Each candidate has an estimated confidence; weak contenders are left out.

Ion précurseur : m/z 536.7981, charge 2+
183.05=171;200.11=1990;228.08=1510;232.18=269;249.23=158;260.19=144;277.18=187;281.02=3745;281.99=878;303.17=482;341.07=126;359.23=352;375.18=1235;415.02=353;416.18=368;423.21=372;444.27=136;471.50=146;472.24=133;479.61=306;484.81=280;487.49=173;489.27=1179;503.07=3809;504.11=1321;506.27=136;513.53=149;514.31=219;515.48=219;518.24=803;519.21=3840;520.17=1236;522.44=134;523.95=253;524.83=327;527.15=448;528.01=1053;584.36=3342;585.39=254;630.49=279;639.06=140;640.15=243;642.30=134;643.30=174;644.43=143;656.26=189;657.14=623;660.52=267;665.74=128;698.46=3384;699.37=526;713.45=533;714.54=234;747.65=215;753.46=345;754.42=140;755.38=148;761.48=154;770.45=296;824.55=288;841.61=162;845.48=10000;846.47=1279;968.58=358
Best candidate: NIFNPALAGR
Conf.: 0.99
Mods: none | Chemical formula: C48H77N15O13 | Error: -0.8 ppm | Bonds covered: 6 of 9 | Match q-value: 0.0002 | Precursor neutral mass: 1071.582 Da | Stretches of unproven order: N1-I2, P5-A6, G9-R10
Matched peaks: 232.18 y2, 303.17 y3, 416.18 y4, 584.36 y6, 698.46 y7, 845.48 y8, 423.21 y8 2+, 228.08 b2, 375.18 b3, 489.27 b4, 770.45 b7, 753.46 b7-NH3, 824.55 b8-NH3, 200.11 a2, 528.01 precursor-H2O 2+, 585.39 y6 iso1, 699.37 y7 iso1, 754.42 b7-NH3 iso1, 846.47 y8 iso1

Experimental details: The sample: run type: fraction series; organism: Methanosaeta and Candidatus Velamenicoccus archaeovorus (enrichment culture); material: cells; medium: methanogenic medium with limonene as carbon source; extract: 10 000 S pellet (10kS cells); fraction: gel slice 02. Cleaved with trypsin. Instrument: LTQ Orbitrap Velos (fragmentation by CID). Fragment m/z values are accurate only to about 0.5.